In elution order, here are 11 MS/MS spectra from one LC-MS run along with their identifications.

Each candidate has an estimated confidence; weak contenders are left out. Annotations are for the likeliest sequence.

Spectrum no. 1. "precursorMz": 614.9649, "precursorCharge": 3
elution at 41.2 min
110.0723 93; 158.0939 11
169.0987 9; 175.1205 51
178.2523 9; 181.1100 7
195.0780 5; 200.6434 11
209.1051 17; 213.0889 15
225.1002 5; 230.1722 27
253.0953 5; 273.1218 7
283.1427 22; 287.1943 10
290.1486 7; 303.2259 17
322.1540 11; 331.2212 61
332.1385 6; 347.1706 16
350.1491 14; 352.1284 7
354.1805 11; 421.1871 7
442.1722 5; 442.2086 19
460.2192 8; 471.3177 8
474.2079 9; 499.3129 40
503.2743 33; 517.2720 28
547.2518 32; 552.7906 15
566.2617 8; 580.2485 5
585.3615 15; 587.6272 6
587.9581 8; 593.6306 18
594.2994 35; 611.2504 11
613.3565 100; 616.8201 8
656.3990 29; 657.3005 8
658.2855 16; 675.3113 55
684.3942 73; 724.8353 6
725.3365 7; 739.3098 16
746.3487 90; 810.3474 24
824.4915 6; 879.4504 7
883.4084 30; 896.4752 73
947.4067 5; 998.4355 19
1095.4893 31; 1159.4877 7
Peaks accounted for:
ion	m/z
imm. H	110.0723
y(1)-NH3	158.0939
PA internal	169.0987
y(1)	175.1205
HA-CO internal	181.1100
HA internal	209.1051
PD internal	213.0889
DH-CO internal	225.1002
whole tag	230.1722
DH internal	253.0953
y(2)-NH3	273.1218
PAN internal	283.1427
y(2)	290.1486
a(1)	303.2259
b(1)	331.2212
PDH internal	350.1491
PANA internal	354.1805
APDH internal	421.1871
y(8)-CH4SO 2+	442.2086
y(4)-CH4SO	460.2192
a(3)	471.3177
y(8) 2+	474.2079
b(3)	499.3129
b(8) 2+	517.2720
y(5)-CH4SO	547.2518
b(9) 2+	552.7906
PANAPD internal	566.2617
y(10) 2+	580.2485
a(4)	585.3615
p-CH4SO 3+	593.6306
y(5)	611.2504
b(4)	613.3565
b(10) 2+	616.8201
a(5)	656.3990
y(6)-CH4SO	675.3113
b(5)	684.3942
y(6)	739.3098
y(7)-CH4SO	746.3487
y(7)	810.3474
b(7)-NH3	879.4504
y(8)-CH4SO	883.4084
b(7)	896.4752
y(8)	947.4067
y(9)-CH4SO	998.4355
y(10)-CH4SO	1095.4893
y(10)	1159.4877
Sequence: (tmt)-TPANAPDHAQSSM(ox)DR (very high)
Bonds covered: 10 of 14
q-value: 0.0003
Residues the ladder does not order: P2-A3, P6-D7, S11-M13

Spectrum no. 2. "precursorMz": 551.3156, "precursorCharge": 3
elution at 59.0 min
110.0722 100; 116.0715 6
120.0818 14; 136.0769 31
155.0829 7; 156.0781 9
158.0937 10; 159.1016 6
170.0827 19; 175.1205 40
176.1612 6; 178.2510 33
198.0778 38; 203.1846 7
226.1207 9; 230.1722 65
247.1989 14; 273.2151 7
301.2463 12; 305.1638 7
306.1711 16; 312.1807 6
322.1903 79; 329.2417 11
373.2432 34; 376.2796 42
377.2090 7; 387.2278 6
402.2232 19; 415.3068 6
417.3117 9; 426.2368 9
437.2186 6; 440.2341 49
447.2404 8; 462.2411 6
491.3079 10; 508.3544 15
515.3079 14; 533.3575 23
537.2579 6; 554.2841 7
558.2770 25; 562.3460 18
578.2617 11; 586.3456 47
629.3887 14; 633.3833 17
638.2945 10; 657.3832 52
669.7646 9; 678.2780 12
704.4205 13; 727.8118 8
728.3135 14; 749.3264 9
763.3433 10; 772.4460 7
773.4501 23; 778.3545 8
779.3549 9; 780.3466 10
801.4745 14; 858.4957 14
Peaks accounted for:
ion	m/z
imm. H	110.0722
GPA internal	226.1207
whole tag	230.1722
y(1)	376.2796
b(2)	402.2232
b(7) 2+	426.2368
y(2)	491.3079
b(3)	515.3079
y(3)	562.3460
b(4)	586.3456
a(5)	629.3887
y(4)	633.3833
b(5)	657.3832
y(5)	704.4205
y(6)	801.4745
y(7)	858.4957
Sequence: (tmt)-GDIAAHGPAAADK(tmt) (very high)
Bonds covered: 11 of 12
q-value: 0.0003
Residues the ladder does not order: G1-D2

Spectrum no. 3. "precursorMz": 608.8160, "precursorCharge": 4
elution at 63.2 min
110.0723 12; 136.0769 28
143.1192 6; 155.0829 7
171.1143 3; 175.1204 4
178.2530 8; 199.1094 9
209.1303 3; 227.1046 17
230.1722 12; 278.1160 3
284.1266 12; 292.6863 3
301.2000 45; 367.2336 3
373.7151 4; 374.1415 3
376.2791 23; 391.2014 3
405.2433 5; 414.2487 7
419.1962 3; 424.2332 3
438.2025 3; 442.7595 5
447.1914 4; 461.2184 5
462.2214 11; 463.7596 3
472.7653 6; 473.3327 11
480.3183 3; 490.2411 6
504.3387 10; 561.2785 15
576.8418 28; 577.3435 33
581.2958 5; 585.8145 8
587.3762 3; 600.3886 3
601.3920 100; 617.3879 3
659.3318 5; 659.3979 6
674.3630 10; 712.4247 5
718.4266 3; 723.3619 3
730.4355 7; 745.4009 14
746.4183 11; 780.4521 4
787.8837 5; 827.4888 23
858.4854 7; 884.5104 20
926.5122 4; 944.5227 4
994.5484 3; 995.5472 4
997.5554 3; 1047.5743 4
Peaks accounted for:
ion	m/z
imm. H	110.0723
y(1)	175.1204
whole tag	230.1722
b(1)	367.2336
b(4) 2+	373.7151
b(6)-H2O 2+	463.7596
b(6) 2+	472.7653
b(2)	480.3183
y(4)	490.2411
y(5)	561.2785
b(8) 2+	585.8145
b(9) 2+	659.3318
y(6)	674.3630
a(4)	718.4266
b(10) 2+	723.3619
y(7)	745.4009
b(4)	746.4183
b(11) 2+	787.8837
y(8)	858.4854
b(6)-H2O	926.5122
b(6)	944.5227
Sequence: (tmt)-HIEHPTPEM(ox)QELALANNSR (very high)
Bonds covered: 13 of 18
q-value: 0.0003
Residues the ladder does not order: E3-H4, P5-T6, P7-E8, N16-S18

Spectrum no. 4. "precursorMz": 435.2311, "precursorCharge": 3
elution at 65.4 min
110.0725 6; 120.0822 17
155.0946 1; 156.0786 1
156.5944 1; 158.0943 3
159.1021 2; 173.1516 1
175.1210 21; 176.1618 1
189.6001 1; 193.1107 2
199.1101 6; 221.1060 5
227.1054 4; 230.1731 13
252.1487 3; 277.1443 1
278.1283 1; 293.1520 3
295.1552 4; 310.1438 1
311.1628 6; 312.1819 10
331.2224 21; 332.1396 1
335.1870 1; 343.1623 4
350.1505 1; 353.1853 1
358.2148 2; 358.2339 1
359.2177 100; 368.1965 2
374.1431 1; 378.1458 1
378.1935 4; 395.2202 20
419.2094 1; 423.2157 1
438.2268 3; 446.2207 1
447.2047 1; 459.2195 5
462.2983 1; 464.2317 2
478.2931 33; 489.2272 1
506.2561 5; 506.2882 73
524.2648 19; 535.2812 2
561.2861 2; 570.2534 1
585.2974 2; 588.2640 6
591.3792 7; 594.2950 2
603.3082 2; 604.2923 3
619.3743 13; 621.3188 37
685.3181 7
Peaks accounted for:
ion	m/z
imm. H	110.0725
imm. F	120.0822
y(2) 2+	156.5944
y(1)-NH3	158.0943
y(1)	175.1210
PE-CO internal	199.1101
PE internal	227.1054
whole tag	230.1731
y(2)-NH3	295.1552
y(5)-CH4SO 2+	311.1628
y(2)	312.1819
a(1)	331.2224
y(5) 2+	343.1623
FLP internal	358.2148
b(1)	359.2177
PEM(ox) internal	374.1431
y(3)-CH4SO	395.2202
y(3)	459.2195
y(7)-H2O 2+	464.2317
a(2)	478.2931
b(2)	506.2882
y(4)-CH4SO	524.2648
y(4)-H2O	570.2534
y(4)	588.2640
a(3)	591.3792
b(3)	619.3743
y(5)-CH4SO	621.3188
y(5)	685.3181
Sequence: (tmt)-EFLPEM(ox)HR (very high)
Bonds covered: 7 of 7
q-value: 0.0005
Residues the ladder does not order: none

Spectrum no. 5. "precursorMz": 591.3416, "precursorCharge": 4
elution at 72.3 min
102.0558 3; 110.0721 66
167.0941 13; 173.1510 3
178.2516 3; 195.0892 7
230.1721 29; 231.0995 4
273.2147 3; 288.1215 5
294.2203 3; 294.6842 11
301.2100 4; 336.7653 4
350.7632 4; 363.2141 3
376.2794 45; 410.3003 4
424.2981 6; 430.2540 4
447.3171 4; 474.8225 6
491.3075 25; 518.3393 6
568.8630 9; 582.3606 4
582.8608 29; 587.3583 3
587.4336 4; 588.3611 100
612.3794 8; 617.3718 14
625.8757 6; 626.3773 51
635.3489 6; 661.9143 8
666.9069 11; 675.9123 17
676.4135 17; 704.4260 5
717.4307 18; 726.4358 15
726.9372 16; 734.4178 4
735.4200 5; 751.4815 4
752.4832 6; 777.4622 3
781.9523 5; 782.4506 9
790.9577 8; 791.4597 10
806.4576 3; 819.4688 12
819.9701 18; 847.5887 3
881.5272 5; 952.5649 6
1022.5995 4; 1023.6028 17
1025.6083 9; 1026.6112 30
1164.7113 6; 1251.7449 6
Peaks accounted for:
ion	m/z
imm. E	102.0558
imm. H	110.0721
GH-CO internal	167.0941
GH internal	195.0892
whole tag	230.1721
TE internal	231.0995
TEG internal	288.1215
b(1) 2+	294.2203
y(3) 2+	294.6842
b(2) 2+	350.7632
y(4) 2+	363.2141
y(1)	376.2794
b(3) 2+	424.2981
b(4) 2+	474.8225
y(2)	491.3075
b(5) 2+	518.3393
b(6) 2+	582.8608
b(1)	587.4336
y(3)	588.3611
b(7)-H2O 2+	617.3718
b(7) 2+	626.3773
b(8)-H2O 2+	666.9069
b(8) 2+	675.9123
b(8) 2+ M+1	676.4135
b(9)-H2O 2+	717.4307
b(9) 2+	726.4358
b(9) 2+ M+1	726.9372
b(10)-H2O 2+	781.9523
y(5)	782.4506
b(10) 2+	790.9577
b(10) 2+ M+1	791.4597
b(11) 2+	819.4688
b(11) 2+ M+1	819.9701
b(3)	847.5887
b(6)	1164.7113
b(7)	1251.7449
Sequence: (tmt)-K(tmt)LFTSESVTEGHPDK(tmt) (very high)
Bonds covered: 14 of 14
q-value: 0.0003
Residues the ladder does not order: none

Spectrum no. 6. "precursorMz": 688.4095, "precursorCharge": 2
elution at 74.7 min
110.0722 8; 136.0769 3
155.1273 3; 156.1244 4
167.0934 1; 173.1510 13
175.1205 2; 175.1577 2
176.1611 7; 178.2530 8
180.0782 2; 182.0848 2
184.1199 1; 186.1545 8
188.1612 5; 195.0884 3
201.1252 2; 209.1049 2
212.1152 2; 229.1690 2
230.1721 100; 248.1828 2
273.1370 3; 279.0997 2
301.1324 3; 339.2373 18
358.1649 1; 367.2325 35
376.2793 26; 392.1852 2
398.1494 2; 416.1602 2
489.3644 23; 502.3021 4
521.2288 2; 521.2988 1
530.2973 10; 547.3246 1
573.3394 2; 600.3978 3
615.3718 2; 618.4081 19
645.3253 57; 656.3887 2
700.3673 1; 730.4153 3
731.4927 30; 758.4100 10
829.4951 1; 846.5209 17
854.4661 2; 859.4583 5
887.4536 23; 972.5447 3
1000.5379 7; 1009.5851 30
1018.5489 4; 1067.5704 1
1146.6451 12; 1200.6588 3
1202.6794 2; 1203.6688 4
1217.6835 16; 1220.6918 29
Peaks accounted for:
ion	m/z
imm. H	110.0722
imm. Y	136.0769
whole tag	230.1721
YD internal	279.0997
a(1)	339.2373
DIE internal	358.1649
b(1)	367.2325
y(1)	376.2793
YDI internal	392.1852
y(2)	489.3644
a(2)	502.3021
YDIE internal	521.2288
b(2)	530.2973
y(3)-H2O	600.3978
y(3)	618.4081
b(3)	645.3253
a(4)	730.4153
y(4)	731.4927
b(4)	758.4100
y(5)-NH3	829.4951
y(5)	846.5209
a(5)	859.4583
b(5)	887.4536
a(6)	972.5447
b(6)	1000.5379
y(6)	1009.5851
Sequence: (tmt)-HYDIELK(tmt) (very high)
Bonds covered: 6 of 6
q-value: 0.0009
Residues the ladder does not order: none

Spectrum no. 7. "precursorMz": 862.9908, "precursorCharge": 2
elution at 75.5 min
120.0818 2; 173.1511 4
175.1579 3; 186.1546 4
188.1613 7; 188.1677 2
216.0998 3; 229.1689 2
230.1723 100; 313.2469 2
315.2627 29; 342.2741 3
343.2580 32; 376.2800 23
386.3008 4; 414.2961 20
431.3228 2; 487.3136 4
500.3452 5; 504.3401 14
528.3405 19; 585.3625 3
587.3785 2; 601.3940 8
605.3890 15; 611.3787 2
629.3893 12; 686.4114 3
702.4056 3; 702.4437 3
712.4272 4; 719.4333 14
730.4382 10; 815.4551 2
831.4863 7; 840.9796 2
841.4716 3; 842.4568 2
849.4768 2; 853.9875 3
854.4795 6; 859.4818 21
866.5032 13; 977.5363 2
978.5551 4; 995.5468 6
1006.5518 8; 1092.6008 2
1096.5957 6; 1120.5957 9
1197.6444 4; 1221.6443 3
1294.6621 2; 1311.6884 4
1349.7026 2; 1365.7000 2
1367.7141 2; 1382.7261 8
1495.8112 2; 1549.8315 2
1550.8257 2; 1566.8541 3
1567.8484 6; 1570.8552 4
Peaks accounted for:
ion	m/z
imm. F	120.0818
NT internal	216.0998
whole tag	230.1723
a(1)	315.2627
b(1)	343.2580
y(1)	376.2800
a(2)	386.3008
b(2)	414.2961
y(2)-NH3	487.3136
a(3)	500.3452
y(2)	504.3401
b(3)	528.3405
y(3)-H2O	587.3785
a(4)	601.3940
y(3)	605.3890
b(4)-H2O	611.3787
b(4)	629.3893
y(4)-NH3	702.4056
a(5)	702.4437
b(5)-H2O	712.4272
y(4)	719.4333
b(5)	730.4382
a(6)	831.4863
b(6)-H2O	841.4716
b(6)-NH3	842.4568
y(5)-NH3	849.4768
p-H2O 2+	853.9875
p-NH3 2+	854.4795
b(6)	859.4818
y(5)	866.5032
y(6)-H2O	977.5363
a(7)	978.5551
y(6)	995.5468
b(7)	1006.5518
a(8)	1092.6008
y(7)	1096.5957
b(8)	1120.5957
y(8)	1197.6444
b(9)	1221.6443
y(9)-NH3	1294.6621
y(9)	1311.6884
b(10)	1349.7026
y(10)-NH3	1365.7000
y(10)	1382.7261
Sequence: (tmt)-IANTTEFNTQK(tmt) (very high)
Bonds covered: 10 of 10
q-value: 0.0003
Residues the ladder does not order: none

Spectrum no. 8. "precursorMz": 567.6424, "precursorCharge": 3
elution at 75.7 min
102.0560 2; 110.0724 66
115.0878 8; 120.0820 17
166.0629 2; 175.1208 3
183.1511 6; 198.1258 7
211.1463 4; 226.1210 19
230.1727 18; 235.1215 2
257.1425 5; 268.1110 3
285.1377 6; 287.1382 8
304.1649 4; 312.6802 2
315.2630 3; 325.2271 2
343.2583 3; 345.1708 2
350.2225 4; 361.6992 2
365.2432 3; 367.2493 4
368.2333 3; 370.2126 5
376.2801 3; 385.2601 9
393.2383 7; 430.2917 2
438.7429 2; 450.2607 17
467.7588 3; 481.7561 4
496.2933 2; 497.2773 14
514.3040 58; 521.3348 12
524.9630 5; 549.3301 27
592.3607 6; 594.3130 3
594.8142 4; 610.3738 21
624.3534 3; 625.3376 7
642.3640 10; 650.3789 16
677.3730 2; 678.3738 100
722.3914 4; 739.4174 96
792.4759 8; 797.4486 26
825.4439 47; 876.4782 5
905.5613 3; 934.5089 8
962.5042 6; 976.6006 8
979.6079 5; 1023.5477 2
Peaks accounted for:
ion	m/z
imm. E	102.0560
imm. H	110.0724
imm. F	120.0820
PI-CO internal	183.1511
PQ-CO internal	198.1258
PI internal	211.1463
PQ internal	226.1210
whole tag	230.1727
HP internal	235.1215
FH-CO internal	257.1425
FH internal	285.1377
y(2)-NH3	287.1382
y(2)	304.1649
y(5)-H2O 2+	312.6802
y(6)-NH3 2+	361.6992
a(1)	365.2432
PIR internal	367.2493
y(6) 2+	370.2126
b(1)	393.2383
y(7) 2+	438.7429
b(2)	450.2607
b(6) 2+	481.7561
y(4)-H2O	496.2933
y(4)-NH3	497.2773
y(4)	514.3040
a(3)	521.3348
b(3)	549.3301
PQPIR internal	592.3607
b(8) 2+	594.3130
b(8) 2+ M+1	594.8142
y(5)-H2O	624.3534
y(5)-NH3	625.3376
y(5)	642.3640
a(4)	650.3789
b(4)	678.3738
y(6)-NH3	722.3914
y(6)	739.4174
a(5)	797.4486
b(5)	825.4439
y(7)	876.4782
a(6)	934.5089
b(6)	962.5042
y(8)	1023.5477
Sequence: (tmt)-YGVEFHPQPIRE (very high)
Bonds covered: 9 of 11
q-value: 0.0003
Residues the ladder does not order: P9-I10, R11-E12

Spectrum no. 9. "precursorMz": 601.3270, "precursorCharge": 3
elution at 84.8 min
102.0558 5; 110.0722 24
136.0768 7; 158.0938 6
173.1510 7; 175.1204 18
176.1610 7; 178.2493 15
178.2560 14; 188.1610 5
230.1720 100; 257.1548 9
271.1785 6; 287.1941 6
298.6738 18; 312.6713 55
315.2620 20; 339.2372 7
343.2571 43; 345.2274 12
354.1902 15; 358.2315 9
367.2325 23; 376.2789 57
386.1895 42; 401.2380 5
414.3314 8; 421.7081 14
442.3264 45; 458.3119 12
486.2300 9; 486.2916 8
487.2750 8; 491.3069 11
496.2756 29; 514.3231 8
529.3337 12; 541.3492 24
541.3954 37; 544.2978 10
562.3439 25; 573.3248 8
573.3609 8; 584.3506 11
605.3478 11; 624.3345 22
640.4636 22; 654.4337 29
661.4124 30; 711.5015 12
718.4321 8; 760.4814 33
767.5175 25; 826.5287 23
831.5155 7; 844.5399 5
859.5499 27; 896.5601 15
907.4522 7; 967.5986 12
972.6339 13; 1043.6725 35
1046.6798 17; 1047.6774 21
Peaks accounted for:
ion	m/z
imm. E	102.0558
imm. H	110.0722
y(1)-NH3	158.0938
y(1)	175.1204
whole tag	230.1720
y(2)-NH3	271.1785
b(3) 2+	312.6713
a(1)	339.2372
y(3)	345.2274
b(1)	367.2325
b(4) 2+	386.1895
b(5) 2+	421.7081
y(4)	458.3119
b(6) 2+	486.2300
b(2)	496.2756
y(5)-CH4SO	541.3492
y(5)	605.3478
b(3)	624.3345
y(6)-CH4SO	654.4337
y(6)	718.4321
y(7)-CH4SO	767.5175
y(7)	831.5155
y(8)-CH4SO	896.5601
b(6)-CH4SO	907.4522
y(9)-CH4SO	967.5986
Sequence: (tmt)-HEQM(ox)AELLM(ox)LGLR (very high)
Bonds covered: 11 of 12
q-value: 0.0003
Residues the ladder does not order: G11-L12

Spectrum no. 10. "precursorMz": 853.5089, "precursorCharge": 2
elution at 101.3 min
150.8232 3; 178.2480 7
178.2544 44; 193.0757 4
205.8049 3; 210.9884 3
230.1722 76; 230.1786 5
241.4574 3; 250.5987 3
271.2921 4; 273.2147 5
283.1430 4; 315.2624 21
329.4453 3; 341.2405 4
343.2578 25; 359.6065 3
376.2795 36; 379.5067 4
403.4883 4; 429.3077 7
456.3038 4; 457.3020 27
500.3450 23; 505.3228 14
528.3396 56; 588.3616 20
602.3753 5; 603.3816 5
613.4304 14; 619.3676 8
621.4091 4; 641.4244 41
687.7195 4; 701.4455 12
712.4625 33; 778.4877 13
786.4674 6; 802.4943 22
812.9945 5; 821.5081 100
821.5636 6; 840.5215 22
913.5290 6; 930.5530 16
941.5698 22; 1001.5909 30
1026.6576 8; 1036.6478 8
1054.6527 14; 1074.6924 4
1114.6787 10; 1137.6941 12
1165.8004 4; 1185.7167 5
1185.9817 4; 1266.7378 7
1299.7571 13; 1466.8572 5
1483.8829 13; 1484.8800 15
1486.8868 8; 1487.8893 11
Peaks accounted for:
ion	m/z
whole tag	230.1722
a(1)	315.2624
b(1)	343.2578
y(1)	376.2795
a(2)	429.3077
b(2)	457.3020
a(3)	500.3450
y(2)	505.3228
b(3)	528.3396
y(3)-CH4SO	588.3616
a(4)	613.4304
b(4)	641.4244
y(4)-CH4SO	701.4455
b(5)	712.4625
y(5)-CH4SO	802.4943
p-CH4SO 2+	821.5081
b(6)	840.5215
y(6)-CH4SO	930.5530
b(7)	941.5698
y(7)-CH4SO	1001.5909
a(8)	1026.6576
b(8)-H2O	1036.6478
b(8)	1054.6527
y(8)-CH4SO	1114.6787
b(9)-CH4SO	1137.6941
y(9)-CH4SO	1185.7167
b(10)-CH4SO	1266.7378
y(10)-CH4SO	1299.7571
Sequence: (tmt)-LNAIAQTLM(ox)EK(tmt) (very high)
Bonds covered: 10 of 10
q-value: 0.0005
Residues the ladder does not order: none

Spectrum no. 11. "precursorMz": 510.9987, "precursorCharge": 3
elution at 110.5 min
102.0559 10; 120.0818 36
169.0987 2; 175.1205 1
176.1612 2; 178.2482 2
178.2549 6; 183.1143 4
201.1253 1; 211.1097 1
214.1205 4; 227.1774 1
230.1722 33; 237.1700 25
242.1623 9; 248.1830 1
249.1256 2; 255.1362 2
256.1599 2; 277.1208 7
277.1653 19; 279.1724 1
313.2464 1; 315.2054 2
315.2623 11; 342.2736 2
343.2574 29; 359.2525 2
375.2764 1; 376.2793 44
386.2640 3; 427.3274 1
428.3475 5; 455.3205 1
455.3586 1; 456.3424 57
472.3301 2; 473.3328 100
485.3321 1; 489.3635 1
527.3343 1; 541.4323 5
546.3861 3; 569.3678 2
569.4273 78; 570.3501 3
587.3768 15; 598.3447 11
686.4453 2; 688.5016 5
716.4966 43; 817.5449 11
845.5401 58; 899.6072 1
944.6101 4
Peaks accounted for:
ion	m/z
imm. E	102.0559
imm. F	120.0818
VN internal	214.1205
II internal	227.1774
whole tag	230.1722
y(2) 2+	237.1700
FE-CO internal	249.1256
FE internal	277.1208
a(1)	315.2623
b(1)	343.2574
y(1)-NH3	359.2525
y(1)	376.2793
a(2)	428.3475
y(2)-H2O	455.3205
b(2)	456.3424
y(2)	473.3328
a(3)	541.4323
y(3)-H2O	569.3678
b(3)	569.4273
y(3)-NH3	570.3501
y(3)	587.3768
y(4)	686.4453
a(4)	688.5016
b(4)	716.4966
a(5)	817.5449
b(5)	845.5401
b(6)	944.6101
Sequence: (tmt)-IIIFEVNPK(tmt) (very high)
Bonds covered: 8 of 8
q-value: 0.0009
Residues the ladder does not order: none

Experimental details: Sample organism: Desulfitobacterium hafniense DCB-2. Proteolysis was carried out with trypsin. Acquisition details: instrument Orbitrap Fusion Lumos, fragmentation HCD.